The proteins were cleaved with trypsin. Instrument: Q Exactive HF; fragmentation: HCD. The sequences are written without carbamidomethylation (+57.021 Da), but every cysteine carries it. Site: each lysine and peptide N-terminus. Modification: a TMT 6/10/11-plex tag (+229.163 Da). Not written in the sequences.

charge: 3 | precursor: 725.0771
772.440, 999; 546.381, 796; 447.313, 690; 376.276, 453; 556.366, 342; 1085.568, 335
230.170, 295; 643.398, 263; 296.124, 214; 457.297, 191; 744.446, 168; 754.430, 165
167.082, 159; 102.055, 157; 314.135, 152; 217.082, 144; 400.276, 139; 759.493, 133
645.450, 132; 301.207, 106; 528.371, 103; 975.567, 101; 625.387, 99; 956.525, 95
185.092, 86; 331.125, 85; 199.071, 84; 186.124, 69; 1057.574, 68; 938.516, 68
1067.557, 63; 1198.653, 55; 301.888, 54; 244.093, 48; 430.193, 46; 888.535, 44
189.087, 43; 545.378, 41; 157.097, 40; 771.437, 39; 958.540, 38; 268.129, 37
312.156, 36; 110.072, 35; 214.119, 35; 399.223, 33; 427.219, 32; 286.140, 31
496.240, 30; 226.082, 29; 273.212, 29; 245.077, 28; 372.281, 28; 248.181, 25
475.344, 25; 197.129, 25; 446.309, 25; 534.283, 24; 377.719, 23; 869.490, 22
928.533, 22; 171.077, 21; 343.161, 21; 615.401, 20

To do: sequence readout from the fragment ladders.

Precursor (3+) at m/z 725.0771: neutral mass 2172.209 Da.

The y series is read from the C-terminus and starts from water plus a proton (19.018):
y1 376.276: +357.258 = K(+229.16)
y2 447.313: +71.037 = A
y3 546.381: +99.068 = V
y4 645.450: +99.069 = V
y5 759.493: +114.043 = N
y6 888.535: +129.042 = E
y7 975.567: +87.032 = S
Gap from the last y ion to MH+: 1197.65 = unidentified residues

b series, N-terminal residue first, counted from a proton (1.007):
b1 301.207: +300.200 = A with the terminal +229.16
b2 400.276: +99.069 = V
b3 457.297: +57.021 = G
b4 556.366: +99.069 = V
b5 643.398: +87.032 = S
b6 772.440: +129.042 = E
b7 869.490: +97.050 = P
b8 956.525: +87.035 = S
b9 1085.568: +129.043 = E
b10 1198.653: +113.085 = L/I

Peptide matched to the spectrum: AVGVSEPSEISENVVAK, computed mass 2172.204 Da. Caveat: nothing in these steps tells L from I.

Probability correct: 99%
Annotation: 102.055 [imm. E] | 157.097 [int VG] | 167.082 [int PS-H2O] | 185.092 [int PS] | 186.124 [int NV-CO] | 189.087 [int SE-CO] | 199.071 [int SE-H2O] | 214.119 [int NV] | 217.082 [int SE] | 226.082 [int EN-H2O] | 230.170 [intact tag] | 244.093 [int EN] | 273.212 [a1] | 296.124 [int SEP-H2O] | 301.207 [b1] | 314.135 [int SEP] | 331.125 [int SEN] | 343.161 [int ENV] | 372.281 [a2] | 376.276 [y1] | 400.276 [b2] | 427.219 [int PSEI] | 430.193 [int SENV] | 447.313 [y2] | 457.297 [b3] | 528.371 [y3-H2O] | 546.381 [y3] | 556.366 [b4] | 615.401 [a5] | 625.387 [b5-H2O] | 643.398 [b5] | 645.450 [y4] | 744.446 [a6] | 754.430 [b6-H2O] | 759.493 [y5] | 772.440 [b6] | 869.490 [b7] | 888.535 [y6] | 928.533 [a8] | 938.516 [b8-H2O] | 956.525 [b8] | 958.540 [y7-NH3] | 975.567 [y7] | 1057.574 [a9] | 1067.557 [b9-H2O] | 1085.568 [b9] | 1198.653 [b10]